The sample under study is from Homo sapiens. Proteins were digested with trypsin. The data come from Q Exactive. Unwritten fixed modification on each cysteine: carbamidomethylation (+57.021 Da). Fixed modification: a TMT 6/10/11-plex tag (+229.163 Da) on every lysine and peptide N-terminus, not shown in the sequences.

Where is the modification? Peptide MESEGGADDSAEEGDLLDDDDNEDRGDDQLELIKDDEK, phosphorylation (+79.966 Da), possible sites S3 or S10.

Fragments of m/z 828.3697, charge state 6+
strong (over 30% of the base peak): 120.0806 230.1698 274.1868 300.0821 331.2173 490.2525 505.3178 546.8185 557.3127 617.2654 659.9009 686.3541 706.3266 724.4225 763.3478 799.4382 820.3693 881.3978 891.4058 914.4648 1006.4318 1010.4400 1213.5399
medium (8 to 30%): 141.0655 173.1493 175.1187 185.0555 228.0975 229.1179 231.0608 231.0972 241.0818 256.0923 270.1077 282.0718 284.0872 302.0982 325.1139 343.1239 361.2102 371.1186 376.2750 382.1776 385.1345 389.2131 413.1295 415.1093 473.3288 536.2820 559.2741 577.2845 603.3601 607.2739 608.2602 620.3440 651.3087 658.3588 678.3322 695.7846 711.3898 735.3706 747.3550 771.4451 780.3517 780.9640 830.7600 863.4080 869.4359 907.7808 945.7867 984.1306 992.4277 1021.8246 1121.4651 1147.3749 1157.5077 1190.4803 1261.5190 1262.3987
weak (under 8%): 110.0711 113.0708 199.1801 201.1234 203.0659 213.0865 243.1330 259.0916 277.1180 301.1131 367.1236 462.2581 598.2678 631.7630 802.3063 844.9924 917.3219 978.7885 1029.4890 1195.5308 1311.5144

Modified at S10: MESEGGADDS[Phospho]AEEGDLLDDDDNEDRGDDQLELIKDDEK. Fits S10, not S3: b4 at 706.3266, b6 at 820.3693 and b7 at 891.4058.

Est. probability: 99%
Ions assigned: whole tag 230.1698, internal-GGAD 301.1131, internal-ADD 302.0982, b1 361.2102, y1 376.2750, a2 462.2581, b2 490.2525, y2 505.3178, y5++ 546.8185, b3-H2O 559.2741, b3 577.2845, y6++ 603.3601, y3 620.3440, y7++ 659.9009, a4 678.3322, b4 706.3266, y14+++ 711.3898, y8++ 724.4225, y4 735.3706, b5 763.3478, y9++ 780.9640, b6 820.3693, y17+++ 830.7600, y10++ 844.9924, a7 863.4080, b7 891.4058, y20+++ 945.7867, y21+++ 984.1306, b8 1006.4318, y22+++ 1021.8246, b9 1121.4651, b10-H3PO4 1190.4803, b11-H3PO4 1261.5190